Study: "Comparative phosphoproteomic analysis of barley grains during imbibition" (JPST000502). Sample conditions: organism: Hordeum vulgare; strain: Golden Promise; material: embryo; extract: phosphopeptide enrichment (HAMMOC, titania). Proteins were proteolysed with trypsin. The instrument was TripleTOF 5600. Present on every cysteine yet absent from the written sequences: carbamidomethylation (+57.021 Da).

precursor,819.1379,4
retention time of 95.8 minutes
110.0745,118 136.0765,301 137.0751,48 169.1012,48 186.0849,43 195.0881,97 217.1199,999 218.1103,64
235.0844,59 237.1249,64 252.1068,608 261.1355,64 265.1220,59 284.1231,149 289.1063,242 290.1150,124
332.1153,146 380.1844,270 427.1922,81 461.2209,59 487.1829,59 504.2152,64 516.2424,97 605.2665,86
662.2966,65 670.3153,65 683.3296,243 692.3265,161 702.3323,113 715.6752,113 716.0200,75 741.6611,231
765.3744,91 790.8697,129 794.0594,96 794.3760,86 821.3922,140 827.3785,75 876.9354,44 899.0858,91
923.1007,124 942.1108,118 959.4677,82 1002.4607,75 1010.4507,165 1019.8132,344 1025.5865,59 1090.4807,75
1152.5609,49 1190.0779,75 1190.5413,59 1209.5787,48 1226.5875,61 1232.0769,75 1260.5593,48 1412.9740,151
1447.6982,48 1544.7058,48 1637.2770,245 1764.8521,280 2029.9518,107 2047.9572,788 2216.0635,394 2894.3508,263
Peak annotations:
* 217.1199 = y(2)
* 380.1844 = y(3)
* 794.3760 = y(9)
* 1226.5875 = y(13)
* 195.0881 = b(2)
* 662.2966 = b(7)
* 1090.4807 = b(11)
* 692.3265 = b(13)^2+
* 1764.8521 = b(18)
* 2047.9572 = b(21)
* 683.3296 = b(21)^3+
* 715.6752 = b(22)^3+
* 2216.0635 = b(23)
* 1190.0779 = b(24)^2+
* 899.0858 = b(28)^3+
* 2894.3508 = b(31)
* 1447.6982 = b(31)^2+
* 1019.8132 = b(32)^3+
* 1152.5609 = y(24)-17^2+
* 605.2665 = b(12)-18^2+
* 2029.9518 = b(21)-18
* 1232.0769 = b(25)-17^2+
* 1637.2770 = parent^2+
* 284.1231 = internal PAD
* 136.0765 = immonium Y
Match: HGTAHTGPHGHHRPAAAAPADPAYTGTGAGAYPT
Estimated probability: 0.90
Mods: none; Molecular formula: C142H205N47O44; Precursor error: -0.7 ppm; Share of listed intensity explained: 57%; Bond coverage: 13 of 33; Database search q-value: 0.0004; Observed mass: 3272.522 Da